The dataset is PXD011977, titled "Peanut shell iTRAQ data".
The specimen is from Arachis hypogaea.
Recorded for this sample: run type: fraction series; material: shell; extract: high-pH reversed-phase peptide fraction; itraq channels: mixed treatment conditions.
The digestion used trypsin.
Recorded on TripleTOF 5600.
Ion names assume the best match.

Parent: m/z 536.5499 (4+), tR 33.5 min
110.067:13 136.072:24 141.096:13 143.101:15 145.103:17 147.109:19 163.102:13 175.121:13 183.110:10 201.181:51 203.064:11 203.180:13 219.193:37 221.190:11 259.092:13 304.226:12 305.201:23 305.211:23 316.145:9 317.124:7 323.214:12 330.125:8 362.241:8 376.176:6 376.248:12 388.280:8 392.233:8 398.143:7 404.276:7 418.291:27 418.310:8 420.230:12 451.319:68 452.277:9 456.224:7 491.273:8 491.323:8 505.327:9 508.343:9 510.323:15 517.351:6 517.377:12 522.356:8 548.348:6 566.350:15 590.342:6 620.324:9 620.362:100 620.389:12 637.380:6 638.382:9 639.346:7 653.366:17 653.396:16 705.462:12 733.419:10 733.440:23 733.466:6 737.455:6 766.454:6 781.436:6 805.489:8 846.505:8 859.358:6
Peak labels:
451.319 → y1
566.350 → y2
653.366 → y3
766.454 → y4
491.273 → y7++
418.291 → b1
505.327 → b2
620.362 → b3
733.440 → b4
305.211 → cleaved tag
Suggested sequence: (itraq8)-ISDILSDNASGISDK(itraq8)
Estimated confidence: 99%
Formula: C77[13C]14H155N23[15N]2O33
Calculated mass: 2142.1630 Da
Taxon: Arachis hypogaea
Order not shown by the fragments: L5-N8, A9-G11